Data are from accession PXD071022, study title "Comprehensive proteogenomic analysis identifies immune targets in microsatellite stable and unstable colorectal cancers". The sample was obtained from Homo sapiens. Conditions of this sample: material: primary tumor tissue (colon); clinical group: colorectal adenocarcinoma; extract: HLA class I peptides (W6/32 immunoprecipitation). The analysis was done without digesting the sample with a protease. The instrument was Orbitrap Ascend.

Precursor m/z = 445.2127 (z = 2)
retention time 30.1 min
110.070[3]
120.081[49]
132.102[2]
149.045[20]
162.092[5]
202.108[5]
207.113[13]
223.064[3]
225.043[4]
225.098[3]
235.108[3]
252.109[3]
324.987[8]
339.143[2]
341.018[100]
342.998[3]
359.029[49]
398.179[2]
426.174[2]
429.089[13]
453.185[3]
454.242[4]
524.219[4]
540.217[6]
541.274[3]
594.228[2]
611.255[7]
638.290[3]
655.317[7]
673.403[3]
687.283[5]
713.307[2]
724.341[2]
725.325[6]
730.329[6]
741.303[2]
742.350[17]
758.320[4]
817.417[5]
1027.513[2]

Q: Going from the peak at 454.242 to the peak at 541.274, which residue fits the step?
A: Gap of 87.032 observed, consistent with residue mass 87.032 for serine (S).

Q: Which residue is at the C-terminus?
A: Leucine or isoleucine, L/I.

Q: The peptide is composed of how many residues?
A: Residues: 8.

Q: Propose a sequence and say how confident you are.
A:
- FSNSHNAL (near certain)

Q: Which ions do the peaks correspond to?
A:
imm. H	110.070
imm. F	120.081
y1	132.102
a2	207.113
b2	235.108
int. NSH	339.143
int. SNSH	426.174
int. NSHN	453.185
y4	454.242
y5	541.274
y6-NH3	638.290
y6	655.317
b6	687.283
y7-H2O	724.341
y7-NH3	725.325
a7	730.329
b7-NH3	741.303
y7	742.350
b7	758.320

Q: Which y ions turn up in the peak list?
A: y1, y4, y5, y6 and y7.